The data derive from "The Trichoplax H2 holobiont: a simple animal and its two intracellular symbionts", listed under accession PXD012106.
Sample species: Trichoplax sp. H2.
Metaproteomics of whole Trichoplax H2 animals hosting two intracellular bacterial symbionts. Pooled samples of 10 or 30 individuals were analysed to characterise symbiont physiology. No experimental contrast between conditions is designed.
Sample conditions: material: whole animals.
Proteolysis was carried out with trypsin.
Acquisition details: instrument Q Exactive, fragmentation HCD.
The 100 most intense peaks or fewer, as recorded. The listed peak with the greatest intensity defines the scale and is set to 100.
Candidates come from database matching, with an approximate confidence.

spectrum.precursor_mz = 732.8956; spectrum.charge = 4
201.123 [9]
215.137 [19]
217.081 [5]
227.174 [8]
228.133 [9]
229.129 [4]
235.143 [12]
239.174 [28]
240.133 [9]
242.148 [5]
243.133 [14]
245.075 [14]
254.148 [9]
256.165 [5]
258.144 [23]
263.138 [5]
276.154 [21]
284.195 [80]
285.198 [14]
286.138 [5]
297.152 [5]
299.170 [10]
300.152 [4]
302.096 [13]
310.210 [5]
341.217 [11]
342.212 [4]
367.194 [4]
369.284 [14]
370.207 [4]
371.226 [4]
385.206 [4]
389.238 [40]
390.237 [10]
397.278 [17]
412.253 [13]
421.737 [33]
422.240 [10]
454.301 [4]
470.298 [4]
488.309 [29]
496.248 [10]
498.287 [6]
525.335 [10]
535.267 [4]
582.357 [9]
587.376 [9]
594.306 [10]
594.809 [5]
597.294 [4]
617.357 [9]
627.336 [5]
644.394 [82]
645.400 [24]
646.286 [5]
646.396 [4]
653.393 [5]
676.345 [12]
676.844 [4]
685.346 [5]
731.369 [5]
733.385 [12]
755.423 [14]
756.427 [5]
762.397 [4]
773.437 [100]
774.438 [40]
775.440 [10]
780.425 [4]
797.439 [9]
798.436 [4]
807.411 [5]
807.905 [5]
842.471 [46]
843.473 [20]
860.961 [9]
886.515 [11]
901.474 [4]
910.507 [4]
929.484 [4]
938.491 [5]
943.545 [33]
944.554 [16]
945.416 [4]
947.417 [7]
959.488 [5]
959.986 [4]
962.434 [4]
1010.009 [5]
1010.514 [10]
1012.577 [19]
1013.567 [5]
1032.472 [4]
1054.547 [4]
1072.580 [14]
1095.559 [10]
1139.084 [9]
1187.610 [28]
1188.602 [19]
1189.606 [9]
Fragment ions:
ion	m/z
y2 +EK	276.154
y3 +L	389.238
y4 +V	488.309
y5 +V	587.376
y6 +G	644.394
y7 +E	773.437
y8 +I	886.515
y9 +G	943.545
y10 +E	1072.580
y11 +D	1187.610
y11²⁺	594.306
y17²⁺	959.488
y18²⁺ +T	1010.009
b3 +VAI	284.195
b4 +I	397.278
b5 +G	454.301
b6 +A	525.335
b7 +G	582.357
b8 +A	653.393
b10 +SG	797.439
y2-H2O	258.144
y3-H2O	371.226
y4-H2O	470.298
y7-H2O	755.423
a4	369.284
int(SL)	201.123
int(LT)	215.137
int(DE-CO)	217.081
int(II)	227.174
int(IGA)	242.148
int(IE)	243.133
int(DE)	245.075
int(GVV)	256.165
int(EGV)	286.138
int(IGAG)	299.170
int(EGI)	300.152
int(DEG)	302.096
int(EGVV)	385.206
b3 isotope	285.198
y11²⁺ isotope	594.809
y6 isotope	645.400
y7-H2O isotope	756.427
y7 isotope	774.438
y7 2nd isotope	775.440
b10 isotope	798.436
y9 isotope	944.554
y17²⁺ isotope	959.986
y18²⁺ isotope	1010.514
Leading candidate: VAIIGAGASGLTSLKEC(cam)IDEGIEGVVLEK (confident, 99%)
Theoretical neutral mass: 2927.5525 Da
Mass error: +0.3 ppm
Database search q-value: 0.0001
From protein: Flavin-containing monooxygenase (TRIADDRAFT_29160, B3S5B6)
Protein positions: 3-31
Measured neutral mass: 2927.553 Da
Residues the ladder does not order: V1-I3, S9-G10, S13-I18, E28-K29